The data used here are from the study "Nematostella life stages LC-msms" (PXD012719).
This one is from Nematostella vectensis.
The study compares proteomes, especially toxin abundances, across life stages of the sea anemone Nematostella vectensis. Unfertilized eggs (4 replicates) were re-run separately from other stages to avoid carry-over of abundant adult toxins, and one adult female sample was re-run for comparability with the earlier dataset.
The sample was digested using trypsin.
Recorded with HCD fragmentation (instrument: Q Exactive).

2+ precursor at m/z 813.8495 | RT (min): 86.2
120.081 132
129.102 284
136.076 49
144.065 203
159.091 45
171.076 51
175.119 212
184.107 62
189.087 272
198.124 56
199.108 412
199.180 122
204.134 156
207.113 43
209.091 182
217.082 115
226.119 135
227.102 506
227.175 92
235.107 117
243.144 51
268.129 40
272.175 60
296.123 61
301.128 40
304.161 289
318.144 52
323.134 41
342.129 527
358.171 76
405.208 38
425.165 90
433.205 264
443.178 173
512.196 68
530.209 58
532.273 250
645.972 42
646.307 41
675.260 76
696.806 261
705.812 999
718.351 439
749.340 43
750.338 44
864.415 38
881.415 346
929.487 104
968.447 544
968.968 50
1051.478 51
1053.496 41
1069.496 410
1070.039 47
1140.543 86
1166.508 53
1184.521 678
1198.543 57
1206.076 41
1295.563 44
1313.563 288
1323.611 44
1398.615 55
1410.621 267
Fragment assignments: 175.119 y1 +R; 304.161 y2 +E; 433.205 y3 +E; 532.273 y4 +V; 718.351 y5 +W; 881.415 y6 +Y; 968.447 y7 +S; 1069.496 y8 +T; 1184.521 y9 +D; 1313.563 y10 +E; 1410.621 y11 +P; 705.812 y11(2+); 217.082 b2 +DT; 443.178 b4 +PE; 1051.478 y8-H2O; 1166.508 y9-H2O; 1295.563 y10-H2O; 696.806 y11-H2O(2+); 296.123 b3-H2O; 425.165 b4-H2O; 189.087 a2; 199.108 internal TP; 209.091 internal PE-H2O; 227.102 internal PE; 342.129 internal PED; 530.209 internal PEDTS; 136.076 immonium Y; 159.091 immonium W
Best match: DTPEDTSYWVEER - 99%
Modified residues: none | Chemical formula: C70H99N17O28 | Theoretical neutral mass: 1625.6845 Da | Precursor mass error: -0.1 ppm | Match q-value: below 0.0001 | Protein match: TIR domain-containing protein (NEMVEDRAFT_v1g243976, A7SAI7) | Observed mass: 1625.684 Da